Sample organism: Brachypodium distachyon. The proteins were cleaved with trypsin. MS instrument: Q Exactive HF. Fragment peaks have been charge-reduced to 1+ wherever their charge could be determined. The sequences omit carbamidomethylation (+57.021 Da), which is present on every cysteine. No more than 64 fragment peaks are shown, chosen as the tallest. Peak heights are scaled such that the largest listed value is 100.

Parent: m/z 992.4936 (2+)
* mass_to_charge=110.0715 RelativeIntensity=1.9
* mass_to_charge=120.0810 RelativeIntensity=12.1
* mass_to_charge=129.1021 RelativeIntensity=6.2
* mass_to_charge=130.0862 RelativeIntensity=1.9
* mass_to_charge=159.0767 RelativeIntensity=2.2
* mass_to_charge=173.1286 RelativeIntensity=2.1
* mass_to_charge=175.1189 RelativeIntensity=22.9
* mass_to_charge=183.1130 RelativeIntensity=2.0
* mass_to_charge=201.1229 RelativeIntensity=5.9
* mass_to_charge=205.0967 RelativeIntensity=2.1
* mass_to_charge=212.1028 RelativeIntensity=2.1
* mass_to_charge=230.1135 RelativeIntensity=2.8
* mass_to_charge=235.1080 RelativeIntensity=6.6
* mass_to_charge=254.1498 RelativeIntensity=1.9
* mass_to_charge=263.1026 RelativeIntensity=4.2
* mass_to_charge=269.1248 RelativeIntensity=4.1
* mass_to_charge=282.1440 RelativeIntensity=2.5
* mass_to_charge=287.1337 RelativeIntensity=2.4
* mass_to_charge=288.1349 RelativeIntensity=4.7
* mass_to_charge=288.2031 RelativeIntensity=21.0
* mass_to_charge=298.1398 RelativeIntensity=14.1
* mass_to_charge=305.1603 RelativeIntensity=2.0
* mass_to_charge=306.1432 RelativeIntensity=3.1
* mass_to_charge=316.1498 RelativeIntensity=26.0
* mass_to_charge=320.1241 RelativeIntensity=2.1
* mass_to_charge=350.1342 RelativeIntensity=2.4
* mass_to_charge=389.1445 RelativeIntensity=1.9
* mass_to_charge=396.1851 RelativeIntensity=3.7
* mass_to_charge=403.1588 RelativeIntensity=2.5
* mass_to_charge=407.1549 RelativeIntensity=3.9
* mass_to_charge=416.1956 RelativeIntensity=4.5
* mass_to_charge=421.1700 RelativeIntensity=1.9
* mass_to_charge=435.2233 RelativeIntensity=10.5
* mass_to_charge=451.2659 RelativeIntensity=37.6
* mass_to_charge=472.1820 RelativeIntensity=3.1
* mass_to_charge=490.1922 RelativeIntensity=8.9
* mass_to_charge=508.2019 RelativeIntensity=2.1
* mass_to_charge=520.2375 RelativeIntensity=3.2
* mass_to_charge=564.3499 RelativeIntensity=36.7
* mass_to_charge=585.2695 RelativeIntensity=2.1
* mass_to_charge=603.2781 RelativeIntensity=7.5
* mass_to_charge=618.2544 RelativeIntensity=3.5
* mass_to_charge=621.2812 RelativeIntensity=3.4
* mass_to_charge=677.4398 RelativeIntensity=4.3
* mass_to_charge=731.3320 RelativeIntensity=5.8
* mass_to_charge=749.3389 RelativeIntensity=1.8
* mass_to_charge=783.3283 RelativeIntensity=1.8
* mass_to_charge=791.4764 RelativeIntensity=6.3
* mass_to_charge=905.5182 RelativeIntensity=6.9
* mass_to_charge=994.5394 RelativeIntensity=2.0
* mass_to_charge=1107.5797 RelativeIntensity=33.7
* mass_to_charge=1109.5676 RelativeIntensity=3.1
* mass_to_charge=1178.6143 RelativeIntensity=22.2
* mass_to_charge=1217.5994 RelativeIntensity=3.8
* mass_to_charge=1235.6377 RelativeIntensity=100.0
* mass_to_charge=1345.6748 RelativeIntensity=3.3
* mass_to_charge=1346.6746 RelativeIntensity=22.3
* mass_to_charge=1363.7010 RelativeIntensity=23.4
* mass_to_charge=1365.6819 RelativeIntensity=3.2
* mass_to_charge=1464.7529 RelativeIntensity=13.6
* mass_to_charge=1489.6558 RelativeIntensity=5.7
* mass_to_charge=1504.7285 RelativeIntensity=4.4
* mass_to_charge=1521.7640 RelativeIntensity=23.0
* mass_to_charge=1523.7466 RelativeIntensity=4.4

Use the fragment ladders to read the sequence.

The precursor's neutral mass is 1982.973 Da, given m/z 992.4936 and charge 2+.

y ions read from the C-terminal end; the starting point is water plus a proton (19.018):
y1 175.1189: +156.1011 = R
y2 288.2031: +113.0842 = L/I
y3 451.2659: +163.0628 = Y
y4 564.3499: +113.0840 = L/I
y5 677.4398: +113.0899 = L/I
y6 791.4764: +114.0366 = N
y7 905.5182: +114.0418 = N
y9 1107.5797: +202.0615 = a mass that would fit A + M, or D + S
y10 1178.6143: +71.0346 = A
y11 1235.6377: +57.0234 = G
y12 1363.7010: +128.0633 = Q
y13 1464.7529: +101.0519 = T
y14 1521.7640: +57.0111 = G
Last y ion to MH+: 462.22 = unidentified residues

b ladder from the N-terminus, baseline proton = 1.007:
b2 201.1229: +200.1156 = a mass that would fit L/I + S, or T + V
b3 316.1498: +115.0269 = D
b5 520.2375: +204.0877 = a mass that would fit F + G
b6 621.2812: +101.0437 = T
b7 749.3389: +128.0577 = Q

The complement of y 1521.7640 lies 147.07 from b 316.1498: F

So far the sequence reads [200.1156 Da]DFGTQGA[202.0615 Da]NNLLYLR, with masses in place of the unread parts. Any L could be I.

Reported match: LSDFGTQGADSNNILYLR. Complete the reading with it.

LS weighs 200.116, for the gap of 200.1156.
DS weighs 202.059, for the gap of 202.0615.
Peptide mass: 1982.970 Da (calculated).

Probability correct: 99%
Fragment matches: 120.0810 immonium F, 159.0767 internal GT, 173.1286 a2, 175.1189 y1, 183.1130 b2-H2O, 201.1229 b2, 205.0967 internal FG, 212.1028 internal TQ-H2O, 230.1135 internal TQ, 235.1080 internal DF-CO, 263.1026 internal DF, 269.1248 internal GTQ-H2O, 287.1337 internal GTQ, 288.1349 internal FGT-H2O, 288.2031 y2, 298.1398 b3-H2O, 306.1432 internal FGT, 316.1498 b3, 320.1241 internal DFG, 350.1342 internal SDF, 407.1549 internal SDFG, 421.1700 internal DFGT, 451.2659 y3, 520.2375 b5, 564.3499 y4, 603.2781 b6-H2O, 621.2812 b6, 677.4398 y5, 731.3320 b7-H2O, 749.3389 b7, 791.4764 y6, 905.5182 y7, 1107.5797 y9, 1178.6143 y10, 1235.6377 y11, 1345.6748 y12-H2O, 1346.6746 y12-NH3, 1363.7010 y12, 1464.7529 y13, 1504.7285 y14-NH3, 1521.7640 y14